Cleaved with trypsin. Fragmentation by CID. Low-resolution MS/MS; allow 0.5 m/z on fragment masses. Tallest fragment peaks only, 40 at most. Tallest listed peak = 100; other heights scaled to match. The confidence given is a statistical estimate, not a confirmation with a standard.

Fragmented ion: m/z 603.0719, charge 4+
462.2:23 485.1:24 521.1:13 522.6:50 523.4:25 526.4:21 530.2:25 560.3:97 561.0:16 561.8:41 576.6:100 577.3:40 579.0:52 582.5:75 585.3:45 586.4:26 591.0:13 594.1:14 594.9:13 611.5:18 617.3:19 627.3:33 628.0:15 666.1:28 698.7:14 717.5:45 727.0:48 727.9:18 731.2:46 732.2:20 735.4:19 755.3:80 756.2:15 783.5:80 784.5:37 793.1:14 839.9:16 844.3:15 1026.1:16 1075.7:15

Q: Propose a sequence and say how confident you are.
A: RHENSSLVQAVC(cam)ALLNSGGGVIK, probability 99%

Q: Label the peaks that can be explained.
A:
m/z 560.3: b15(3+)
m/z 783.5: b14(2+)
m/z 755.3: b22(3+)
m/z 522.6: b14(3+)
m/z 727.0: b13(2+)
m/z 731.2: y8
m/z 717.5: b21(3+)
m/z 561.8: b10(2+)
m/z 627.3: b17(3+)
m/z 530.2: y6
m/z 485.1: b13(3+)
m/z 462.2: b8(2+)
m/z 526.4: b9(2+)
m/z 732.2: y8 M+1
m/z 617.3: y7
m/z 611.5: b11(2+)
m/z 839.9: b15(2+)
m/z 1026.1: b20(2+)
m/z 844.3: y9
m/z 1075.7: b21(2+)
m/z 594.9: y12(2+)